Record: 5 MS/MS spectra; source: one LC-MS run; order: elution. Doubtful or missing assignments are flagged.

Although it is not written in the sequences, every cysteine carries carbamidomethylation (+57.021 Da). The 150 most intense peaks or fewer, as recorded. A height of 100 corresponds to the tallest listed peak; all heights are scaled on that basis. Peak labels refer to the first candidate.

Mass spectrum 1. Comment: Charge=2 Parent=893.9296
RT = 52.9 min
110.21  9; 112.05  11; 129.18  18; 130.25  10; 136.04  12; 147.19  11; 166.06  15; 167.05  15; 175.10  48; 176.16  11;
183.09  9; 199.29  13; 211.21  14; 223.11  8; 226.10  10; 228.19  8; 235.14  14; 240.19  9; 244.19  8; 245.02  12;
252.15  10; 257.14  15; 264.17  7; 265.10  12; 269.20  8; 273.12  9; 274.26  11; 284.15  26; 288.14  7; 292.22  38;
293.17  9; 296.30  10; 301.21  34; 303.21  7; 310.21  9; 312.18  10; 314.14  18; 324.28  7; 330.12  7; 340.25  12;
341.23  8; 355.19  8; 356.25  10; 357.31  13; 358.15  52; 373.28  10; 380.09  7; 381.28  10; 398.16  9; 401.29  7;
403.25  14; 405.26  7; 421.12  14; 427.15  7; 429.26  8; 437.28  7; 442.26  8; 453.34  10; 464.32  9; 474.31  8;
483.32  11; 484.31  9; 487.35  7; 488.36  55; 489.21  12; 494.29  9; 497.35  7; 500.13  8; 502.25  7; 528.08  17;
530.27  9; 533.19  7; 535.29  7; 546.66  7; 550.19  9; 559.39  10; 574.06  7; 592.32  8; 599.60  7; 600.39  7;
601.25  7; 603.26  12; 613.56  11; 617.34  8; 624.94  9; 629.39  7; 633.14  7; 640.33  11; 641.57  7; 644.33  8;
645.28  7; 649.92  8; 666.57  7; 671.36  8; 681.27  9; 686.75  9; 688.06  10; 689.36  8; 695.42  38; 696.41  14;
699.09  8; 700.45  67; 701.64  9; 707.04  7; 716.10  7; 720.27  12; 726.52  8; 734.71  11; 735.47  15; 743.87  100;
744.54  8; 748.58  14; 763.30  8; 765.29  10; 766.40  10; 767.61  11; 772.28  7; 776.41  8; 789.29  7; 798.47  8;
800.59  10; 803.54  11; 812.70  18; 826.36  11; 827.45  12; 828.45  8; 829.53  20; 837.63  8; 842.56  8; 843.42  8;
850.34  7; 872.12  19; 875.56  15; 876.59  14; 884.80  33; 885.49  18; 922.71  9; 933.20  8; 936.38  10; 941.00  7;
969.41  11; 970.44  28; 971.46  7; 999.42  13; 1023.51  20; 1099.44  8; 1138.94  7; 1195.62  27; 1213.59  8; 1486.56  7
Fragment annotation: no assignments
Possible identities: unidentified

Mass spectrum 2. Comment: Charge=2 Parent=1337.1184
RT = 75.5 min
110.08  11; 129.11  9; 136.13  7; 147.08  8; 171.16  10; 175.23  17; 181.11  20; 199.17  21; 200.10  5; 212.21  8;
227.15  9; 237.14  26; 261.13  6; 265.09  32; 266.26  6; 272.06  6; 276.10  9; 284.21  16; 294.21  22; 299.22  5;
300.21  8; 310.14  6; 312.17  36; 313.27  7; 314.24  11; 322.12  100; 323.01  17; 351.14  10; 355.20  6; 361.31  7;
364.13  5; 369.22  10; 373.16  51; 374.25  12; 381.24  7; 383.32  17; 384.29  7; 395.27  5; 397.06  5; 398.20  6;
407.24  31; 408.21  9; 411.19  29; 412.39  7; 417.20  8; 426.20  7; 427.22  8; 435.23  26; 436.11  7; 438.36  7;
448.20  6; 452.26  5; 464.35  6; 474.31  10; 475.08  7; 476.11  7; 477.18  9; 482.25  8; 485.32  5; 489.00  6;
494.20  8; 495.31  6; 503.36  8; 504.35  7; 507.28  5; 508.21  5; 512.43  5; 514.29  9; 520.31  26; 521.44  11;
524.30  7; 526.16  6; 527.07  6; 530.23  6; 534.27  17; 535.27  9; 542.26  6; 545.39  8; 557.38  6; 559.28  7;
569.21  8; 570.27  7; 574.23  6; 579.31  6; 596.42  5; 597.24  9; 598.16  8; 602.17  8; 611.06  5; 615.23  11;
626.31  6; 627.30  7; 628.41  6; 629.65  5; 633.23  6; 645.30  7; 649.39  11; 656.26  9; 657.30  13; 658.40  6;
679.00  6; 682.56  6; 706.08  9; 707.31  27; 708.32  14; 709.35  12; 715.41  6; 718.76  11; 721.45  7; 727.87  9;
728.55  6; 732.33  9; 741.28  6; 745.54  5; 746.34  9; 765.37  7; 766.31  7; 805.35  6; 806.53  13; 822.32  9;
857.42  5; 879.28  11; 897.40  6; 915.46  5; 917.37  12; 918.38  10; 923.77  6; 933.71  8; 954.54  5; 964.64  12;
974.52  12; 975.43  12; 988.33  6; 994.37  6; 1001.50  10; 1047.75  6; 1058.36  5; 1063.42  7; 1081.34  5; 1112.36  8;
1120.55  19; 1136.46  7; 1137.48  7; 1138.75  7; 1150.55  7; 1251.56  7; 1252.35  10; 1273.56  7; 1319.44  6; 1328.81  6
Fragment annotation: imm H at 110.08, y1-18 at 129.11, imm Y at 136.13, y1 at 147.08, a2 at 237.14, b2 at 265.09, y2 at 276.10, a3 at 294.21, b3 at 322.12, y3-18 at 355.20, y3 at 373.16, y3 13C at 374.25, a4 at 407.24, b4-18 at 417.20, b4 at 435.23, b4 13C at 436.11, b5-18 at 514.29, y4 at 520.31, y4 13C at 521.44, b6-18 at 615.23, b6 at 633.23, y5 at 657.30, y5 13C at 658.40, b7 at 746.34, y7 at 917.37, y16(2+) at 964.64, y8 at 974.52, y9 at 1137.48, y10 at 1251.56
Possible identities:
  TYGLPTIVTN(deam)CSNNYGPYHFPEK - 0.45
  TYGLPTIVTNCSN(deam)NYGPYHFPEK - 0.25
  TYGLPTIVTNCSNN(deam)YGPYHFPEK - 0.20

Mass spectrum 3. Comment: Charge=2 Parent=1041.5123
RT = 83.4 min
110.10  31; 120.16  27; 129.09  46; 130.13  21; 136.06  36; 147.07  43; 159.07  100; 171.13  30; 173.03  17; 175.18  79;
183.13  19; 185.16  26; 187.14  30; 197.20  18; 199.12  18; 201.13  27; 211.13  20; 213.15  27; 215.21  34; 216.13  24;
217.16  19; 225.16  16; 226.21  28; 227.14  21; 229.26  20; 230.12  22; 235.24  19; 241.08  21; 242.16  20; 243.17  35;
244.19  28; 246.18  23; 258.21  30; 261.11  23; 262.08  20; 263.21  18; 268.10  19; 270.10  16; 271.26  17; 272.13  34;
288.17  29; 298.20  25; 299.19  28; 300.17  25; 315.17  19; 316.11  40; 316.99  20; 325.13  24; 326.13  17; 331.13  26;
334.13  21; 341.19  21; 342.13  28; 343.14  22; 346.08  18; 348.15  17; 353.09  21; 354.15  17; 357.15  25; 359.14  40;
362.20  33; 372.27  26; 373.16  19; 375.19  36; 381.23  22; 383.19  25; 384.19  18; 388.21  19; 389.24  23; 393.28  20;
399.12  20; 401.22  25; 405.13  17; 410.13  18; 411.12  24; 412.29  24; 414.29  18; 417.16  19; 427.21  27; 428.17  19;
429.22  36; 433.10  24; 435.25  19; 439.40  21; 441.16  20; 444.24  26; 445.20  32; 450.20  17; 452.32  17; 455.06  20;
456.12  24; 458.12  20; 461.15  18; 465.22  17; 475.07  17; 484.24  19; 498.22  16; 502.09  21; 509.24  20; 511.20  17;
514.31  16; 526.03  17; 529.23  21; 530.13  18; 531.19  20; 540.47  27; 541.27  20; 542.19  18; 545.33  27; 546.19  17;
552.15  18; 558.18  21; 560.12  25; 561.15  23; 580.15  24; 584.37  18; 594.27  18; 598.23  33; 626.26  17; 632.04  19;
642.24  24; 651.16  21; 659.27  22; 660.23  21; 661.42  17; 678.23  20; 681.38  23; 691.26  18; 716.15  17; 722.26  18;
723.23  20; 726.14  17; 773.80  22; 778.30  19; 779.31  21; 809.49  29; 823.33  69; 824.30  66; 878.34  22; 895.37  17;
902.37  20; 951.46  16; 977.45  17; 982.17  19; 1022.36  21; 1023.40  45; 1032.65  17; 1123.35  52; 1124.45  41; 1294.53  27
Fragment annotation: imm Y at 136.06, imm W at 159.07, y1 at 175.18, b2 at 243.17, y2-18 at 270.10, y2 at 288.17, a3 at 401.22, b3-18 at 411.12, y3-18 at 417.16, b3 at 429.22, y3 at 435.25, b4 at 558.18, y4 at 598.23, y6 at 823.33, y8 at 1023.40, precursor-18(2+) at 1032.65, y9 at 1124.45, y11 at 1294.53
Possible identities:
  ELWEETGITAQ(deam)PQYFIR - 0.75
  ELWEETGITAQPQ(deam)YFIR - 0.20

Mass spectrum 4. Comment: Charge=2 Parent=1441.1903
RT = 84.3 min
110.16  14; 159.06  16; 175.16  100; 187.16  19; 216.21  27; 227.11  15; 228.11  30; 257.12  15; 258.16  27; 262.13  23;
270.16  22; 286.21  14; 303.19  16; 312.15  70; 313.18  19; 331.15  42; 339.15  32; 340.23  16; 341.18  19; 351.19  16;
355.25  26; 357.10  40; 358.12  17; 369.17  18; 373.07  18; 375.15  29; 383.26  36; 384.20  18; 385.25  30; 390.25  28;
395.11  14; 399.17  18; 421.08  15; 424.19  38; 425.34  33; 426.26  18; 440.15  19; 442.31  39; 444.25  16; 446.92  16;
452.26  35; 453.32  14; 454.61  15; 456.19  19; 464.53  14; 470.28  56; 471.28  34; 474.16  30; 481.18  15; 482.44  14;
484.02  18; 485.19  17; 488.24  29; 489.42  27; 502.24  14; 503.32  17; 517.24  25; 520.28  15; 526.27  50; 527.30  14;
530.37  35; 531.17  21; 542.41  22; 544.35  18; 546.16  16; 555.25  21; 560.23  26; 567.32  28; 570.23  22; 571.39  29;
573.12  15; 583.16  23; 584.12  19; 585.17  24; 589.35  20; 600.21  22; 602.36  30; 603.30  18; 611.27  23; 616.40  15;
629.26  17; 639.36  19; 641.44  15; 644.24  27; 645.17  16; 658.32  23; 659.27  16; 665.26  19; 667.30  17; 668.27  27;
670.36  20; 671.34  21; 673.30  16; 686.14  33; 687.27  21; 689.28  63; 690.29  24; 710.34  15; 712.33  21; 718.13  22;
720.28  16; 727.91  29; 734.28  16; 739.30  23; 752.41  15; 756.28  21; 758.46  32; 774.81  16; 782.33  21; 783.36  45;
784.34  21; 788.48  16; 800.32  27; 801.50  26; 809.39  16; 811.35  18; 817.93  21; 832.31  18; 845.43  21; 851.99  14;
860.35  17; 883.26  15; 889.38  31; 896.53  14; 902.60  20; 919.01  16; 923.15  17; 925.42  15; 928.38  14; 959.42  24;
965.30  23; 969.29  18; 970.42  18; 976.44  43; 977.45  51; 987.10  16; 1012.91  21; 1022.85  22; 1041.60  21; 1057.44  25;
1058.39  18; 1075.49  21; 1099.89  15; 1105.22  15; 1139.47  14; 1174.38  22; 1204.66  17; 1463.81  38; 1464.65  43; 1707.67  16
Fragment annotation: imm H at 110.16, imm W at 159.06, y1 at 175.16, y2 at 312.15, b4-18 at 357.10, b4 at 375.15, b5-18 at 470.28, b5 at 488.24, y4 at 526.27, y4 13C at 527.30, b6-17 at 585.17, b6 at 602.36, y5-18 at 671.34, b7-17 at 686.14, y5 at 689.28, y5 13C at 690.29, y6 at 788.48, b8-18 at 800.32, y7 at 889.38, y8 at 976.44, b10-18 at 1057.44, b10 at 1075.49, b11 at 1174.38, y12 at 1463.81, y12 13C at 1464.65
Possible identities:
  ESGTINTDWAVAGDPYNLSTVYTLHR selected as M+1 - 0.55
  ESGTINTDWAVAGDPYN(deam)LSTVYTLHR - 0.40
From protein: Uncharacterized protein (SPN3US_0262, G5DF05)

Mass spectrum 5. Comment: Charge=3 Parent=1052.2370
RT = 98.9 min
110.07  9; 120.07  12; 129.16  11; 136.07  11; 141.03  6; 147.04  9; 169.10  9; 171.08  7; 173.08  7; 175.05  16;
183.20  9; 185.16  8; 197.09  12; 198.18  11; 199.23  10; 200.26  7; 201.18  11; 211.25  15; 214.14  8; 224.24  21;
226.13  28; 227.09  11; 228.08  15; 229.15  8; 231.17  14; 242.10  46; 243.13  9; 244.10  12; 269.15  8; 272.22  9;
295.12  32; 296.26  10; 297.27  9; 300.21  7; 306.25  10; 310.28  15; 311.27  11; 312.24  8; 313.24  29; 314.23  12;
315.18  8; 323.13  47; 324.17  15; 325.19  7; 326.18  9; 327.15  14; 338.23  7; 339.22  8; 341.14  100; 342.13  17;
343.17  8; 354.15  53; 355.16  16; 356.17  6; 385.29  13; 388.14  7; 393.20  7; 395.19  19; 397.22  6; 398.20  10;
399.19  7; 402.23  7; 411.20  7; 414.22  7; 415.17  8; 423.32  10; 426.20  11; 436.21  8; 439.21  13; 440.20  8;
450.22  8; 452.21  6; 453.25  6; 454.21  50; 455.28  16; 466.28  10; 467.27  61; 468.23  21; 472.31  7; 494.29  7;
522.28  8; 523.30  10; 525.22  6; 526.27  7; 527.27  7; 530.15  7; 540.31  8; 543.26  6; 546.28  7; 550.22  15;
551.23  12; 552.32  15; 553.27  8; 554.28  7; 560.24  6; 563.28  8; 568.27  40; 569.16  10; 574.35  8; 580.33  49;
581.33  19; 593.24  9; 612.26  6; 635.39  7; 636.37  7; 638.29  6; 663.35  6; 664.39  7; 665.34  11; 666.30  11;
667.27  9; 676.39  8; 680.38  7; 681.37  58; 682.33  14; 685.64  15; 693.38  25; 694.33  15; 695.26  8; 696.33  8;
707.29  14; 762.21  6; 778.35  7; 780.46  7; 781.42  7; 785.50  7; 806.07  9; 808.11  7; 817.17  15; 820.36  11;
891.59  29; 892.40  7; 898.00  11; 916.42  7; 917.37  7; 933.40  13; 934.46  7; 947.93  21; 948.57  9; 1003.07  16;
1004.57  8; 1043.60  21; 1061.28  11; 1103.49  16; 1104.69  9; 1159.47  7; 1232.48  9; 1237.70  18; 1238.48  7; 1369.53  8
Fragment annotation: imm H at 110.07, b2 at 141.03, y1 at 175.05, a3 at 214.14, b3 at 242.10, y2 at 306.25, b4-18 at 323.13, b4 at 341.14, y6(2+) at 354.15, a5 at 426.20, b5-18 at 436.21, b5 at 454.21, b5 13C at 455.28, y8(2+) at 467.27, a6 at 540.31, b6-18 at 550.22, y10(2+) at 552.32, b6 at 568.27, b6 13C at 569.16, y5 at 593.24, b7-18 at 663.35, b7 at 681.37, b7 13C at 682.33, y6 at 707.29, b8 at 778.35, y14(2+) at 785.50, y7 at 820.36, y16(2+) at 891.59, y8-17 at 916.42, y8 at 933.40, y8 13C at 934.46, y17(2+) at 947.93, y18(2+) at 1004.57, y19(2+) at 1061.28, y10 at 1103.49, y11 at 1232.48, y22(2+) at 1237.70
Possible identities:
  (+26)-GGTVLNIPQQLILPDTVHEGIIINSAEMR - 0.90
Calculated mass: 3153.6856 Da
Backbone bonds with an ion: 20 of 28

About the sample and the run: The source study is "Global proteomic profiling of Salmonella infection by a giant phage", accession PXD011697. Source species: Salmonella phage SPN3US. Experimental condition: material: cells; medium: M9CA medium with glucose. The protease used was trypsin. The mass spectrometer was Orbitrap Fusion Lumos. Low-resolution MS/MS; allow 0.5 m/z on fragment masses.